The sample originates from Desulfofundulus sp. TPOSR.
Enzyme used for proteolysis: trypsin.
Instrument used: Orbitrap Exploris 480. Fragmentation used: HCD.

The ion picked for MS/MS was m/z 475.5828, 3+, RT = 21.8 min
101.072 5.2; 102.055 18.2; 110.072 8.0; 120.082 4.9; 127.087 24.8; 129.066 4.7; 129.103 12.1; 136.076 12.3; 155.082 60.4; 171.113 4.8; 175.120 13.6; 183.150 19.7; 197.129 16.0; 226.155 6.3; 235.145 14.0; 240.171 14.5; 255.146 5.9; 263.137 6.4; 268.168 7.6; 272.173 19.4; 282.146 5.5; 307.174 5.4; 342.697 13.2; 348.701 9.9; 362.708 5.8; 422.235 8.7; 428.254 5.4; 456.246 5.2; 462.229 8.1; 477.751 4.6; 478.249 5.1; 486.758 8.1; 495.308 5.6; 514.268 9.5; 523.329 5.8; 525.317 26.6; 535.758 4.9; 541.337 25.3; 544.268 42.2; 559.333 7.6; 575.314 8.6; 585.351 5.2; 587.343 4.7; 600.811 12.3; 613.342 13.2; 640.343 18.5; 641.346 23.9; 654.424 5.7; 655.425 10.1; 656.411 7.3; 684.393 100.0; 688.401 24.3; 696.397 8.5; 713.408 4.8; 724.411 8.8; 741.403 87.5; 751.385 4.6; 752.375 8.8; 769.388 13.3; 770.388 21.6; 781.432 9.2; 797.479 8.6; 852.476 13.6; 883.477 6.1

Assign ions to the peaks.
y8 2+ = 544.27; E immonium = 102.06; a2 = 197.13; y1 = 175.12; y9 2+ = 600.81; y5 2+ = 348.70; y6 2+ = 422.24; y5 = 696.40; y7 2+ = 486.76; H immonium = 110.07; y4 = 559.33; Q immonium = 101.07; y7-NH3 2+ = 478.25; y8-NH3 2+ = 535.76; F immonium = 120.08; y7-H2O 2+ = 477.75

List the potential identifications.
(pyro)-QIIDEFHQKQR - 99%

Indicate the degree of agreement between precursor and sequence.
Theoretical m/z 475.5809; mass error +4.0 ppm.

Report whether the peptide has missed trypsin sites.
Total missed: 1 (after K9).

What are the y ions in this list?
y1, y4, y5, y6, y7, y8 and y9.